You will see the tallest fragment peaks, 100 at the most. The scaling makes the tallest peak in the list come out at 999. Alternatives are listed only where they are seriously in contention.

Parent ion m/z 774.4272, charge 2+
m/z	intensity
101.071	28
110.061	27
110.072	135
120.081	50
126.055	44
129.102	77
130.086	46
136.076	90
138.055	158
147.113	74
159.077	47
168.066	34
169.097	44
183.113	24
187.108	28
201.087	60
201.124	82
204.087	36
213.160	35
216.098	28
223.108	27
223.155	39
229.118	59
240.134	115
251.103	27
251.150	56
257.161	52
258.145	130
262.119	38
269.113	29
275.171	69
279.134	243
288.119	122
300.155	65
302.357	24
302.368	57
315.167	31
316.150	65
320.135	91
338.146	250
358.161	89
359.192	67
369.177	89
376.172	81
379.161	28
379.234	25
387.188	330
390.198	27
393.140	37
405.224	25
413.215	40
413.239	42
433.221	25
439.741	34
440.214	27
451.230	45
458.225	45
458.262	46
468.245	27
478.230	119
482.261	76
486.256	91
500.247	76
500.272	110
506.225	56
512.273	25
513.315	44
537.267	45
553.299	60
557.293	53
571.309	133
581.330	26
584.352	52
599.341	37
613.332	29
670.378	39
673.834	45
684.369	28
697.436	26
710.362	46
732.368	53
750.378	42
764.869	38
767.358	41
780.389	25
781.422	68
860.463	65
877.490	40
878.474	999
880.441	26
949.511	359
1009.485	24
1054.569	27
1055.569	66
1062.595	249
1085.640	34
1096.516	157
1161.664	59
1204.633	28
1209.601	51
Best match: VSAEVLAPPAISHQ[+0.9840]K
Reliability: 20%
Other candidates: VSAEVLAPPALSHQ[+0.9840]K 20%; other 60%
I/L variants: identical fragment masses.
Precursor neutral mass: 1546.840 Da
Annotated peaks, taking the likeliest candidate: 878.47 = y8 | 949.51 = y9 | 387.19 = b4 | 1062.60 = y10 | 110.07 = H immonium | 258.15 = b3 | 288.12 = internal-SAE | 240.13 = b3-18 | 486.26 = b5 | 369.18 = b4-18 | 201.12 = internal-IS | 129.10 = y1-18 | 500.25 = y4 | 147.11 = y1 | 781.42 = y7 | 359.19 = a4 | 300.16 = internal-AEV | 860.46 = y8-18 | 201.09 = internal-AE | 1161.66 = y11 | 229.12 = internal-EV | 159.08 = internal-SA | 458.26 = a5 | 130.09 = y1-17 | 169.10 = b2-18 | 413.24 = internal-AEVL | 413.22 = y3 | 670.38 = b7 | 599.34 = b6 | 213.16 = internal-VL | 439.74 = y8^2+ | 613.33 = y5 | 684.37 = y6 | 187.11 = b2 | 468.25 = b5-18 | 581.33 = y11^2+ | 379.23 = internal-LAPP | 183.11 = internal-IS-18

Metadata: Sample source (organism): Legionella pneumophila. Cleaved with trypsin. Fragmentation: HCD; instrument: Q Exactive.